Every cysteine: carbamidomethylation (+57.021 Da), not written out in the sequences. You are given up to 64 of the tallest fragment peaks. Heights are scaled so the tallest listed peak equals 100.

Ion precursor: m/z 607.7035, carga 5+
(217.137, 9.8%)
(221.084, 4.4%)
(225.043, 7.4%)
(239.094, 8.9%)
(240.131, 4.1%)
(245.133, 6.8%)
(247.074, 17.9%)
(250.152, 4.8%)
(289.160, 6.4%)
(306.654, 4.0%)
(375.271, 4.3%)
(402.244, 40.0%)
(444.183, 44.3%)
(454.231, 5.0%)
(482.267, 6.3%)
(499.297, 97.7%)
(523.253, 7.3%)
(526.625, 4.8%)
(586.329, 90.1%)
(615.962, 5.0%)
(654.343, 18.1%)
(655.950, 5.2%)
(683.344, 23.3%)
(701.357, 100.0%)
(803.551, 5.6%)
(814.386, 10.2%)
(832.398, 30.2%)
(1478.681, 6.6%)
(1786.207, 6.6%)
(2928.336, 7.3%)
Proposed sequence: N[Deamidated]GRDPGEARPDITHQSLLMLMDSPLNR
Chance of being right: 0.90
Modified residues: deamidation on N1 | Error: +1.7 ppm | Matched intensity: 83% | Cleavages seen: 8 of 26 | From protein: Ribosomal RNA small subunit methyltransferase NEP1 (EMG1, Q92979) | Position in protein: 76-102 | Taxon: Homo sapiens | Measured neutral mass: 3033.481 Da | Residues whose order the peaks leave open: N1-D4, P5-L17, L18-L20, N26-R27
Peak labels: 217.14: int(LM-CO) | 245.13: int(LM) | 247.07: int(MD) | 250.15: y(4)²⁺ | 289.16: y(2) | 402.24: y(3) | 444.18: b(4) | 482.27: y(4)-NH3 | 499.30: y(4) | 586.33: y(5) | 615.96: b(17)³⁺ | 683.34: y(6)-H2O | 701.36: y(6) | 814.39: y(7)-H2O | 832.40: y(7)

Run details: In terms of species, the sample is from Homo sapiens. Conditions of this sample: material: cultured cells; fraction: HILIC fraction 13. The protein sample was treated with trypsin for digestion. The technique used to fragment the peptides was HCD.